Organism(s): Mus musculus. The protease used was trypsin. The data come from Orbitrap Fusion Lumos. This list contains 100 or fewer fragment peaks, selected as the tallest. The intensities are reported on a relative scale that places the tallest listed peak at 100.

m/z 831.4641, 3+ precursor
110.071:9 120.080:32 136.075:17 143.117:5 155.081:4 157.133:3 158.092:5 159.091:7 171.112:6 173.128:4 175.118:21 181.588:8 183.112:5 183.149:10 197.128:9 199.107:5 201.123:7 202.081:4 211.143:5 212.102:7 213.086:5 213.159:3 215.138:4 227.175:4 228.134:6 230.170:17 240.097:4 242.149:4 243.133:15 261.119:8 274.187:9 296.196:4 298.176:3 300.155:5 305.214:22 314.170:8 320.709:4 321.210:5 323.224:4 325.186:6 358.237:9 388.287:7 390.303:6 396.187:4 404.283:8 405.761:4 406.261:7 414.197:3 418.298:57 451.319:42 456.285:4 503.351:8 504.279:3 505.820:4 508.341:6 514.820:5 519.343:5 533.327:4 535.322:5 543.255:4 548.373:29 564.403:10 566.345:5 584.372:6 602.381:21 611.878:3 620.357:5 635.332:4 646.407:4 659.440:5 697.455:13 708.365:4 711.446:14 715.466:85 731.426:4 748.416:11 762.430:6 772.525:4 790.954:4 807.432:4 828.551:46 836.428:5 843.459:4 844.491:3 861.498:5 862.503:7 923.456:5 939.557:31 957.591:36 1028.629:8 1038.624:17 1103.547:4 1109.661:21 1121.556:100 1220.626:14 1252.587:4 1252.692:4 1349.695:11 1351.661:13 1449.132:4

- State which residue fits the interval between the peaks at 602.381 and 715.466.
  The gap comes to 113.085. The residue that fits is leucine or isoleucine (L/I), residue mass 113.084.

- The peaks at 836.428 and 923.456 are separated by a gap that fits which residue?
  Observed difference: 87.028. Matching residue: serine (S). Residue mass: 87.032.

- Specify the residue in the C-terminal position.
  The residue is arginine (R).

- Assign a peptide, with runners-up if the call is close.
  (+304.21)-IPSILEALMVPTSQGFTEVR [99%]

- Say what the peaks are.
  120.080: F immonium
158.092: y1-17
171.112: PT-28 internal
173.128: SI-28 internal
175.118: y1
183.112: SI-18 internal
197.128: VP internal
199.107: PT internal
201.123: SI internal
215.138: LE-28 internal
227.175: IL internal
243.133: LE internal
274.187: y2
298.176: PSI internal
305.214: whole tag
314.170: LEA internal
390.303: a1
414.197: PTSQ internal
418.298: b1
504.279: y4
584.372: b3-18
602.381: b3
697.455: b4-18
708.365: y6
715.466: b4
828.551: b5
836.428: y7
923.456: y8
957.591: b6
1028.629: b7
1103.547: y10-18
1121.556: y10
1220.626: y11
1351.661: y12

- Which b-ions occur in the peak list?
  b1, b3, b4, b5, b6 and b7.

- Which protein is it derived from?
  Protein Niban 2 (Niban2, Q8R1F1), residues 343 to 362.

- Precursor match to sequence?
  The expected m/z is 831.4633, making the error +1.0 ppm.

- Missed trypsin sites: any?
  Missed cleavages: none.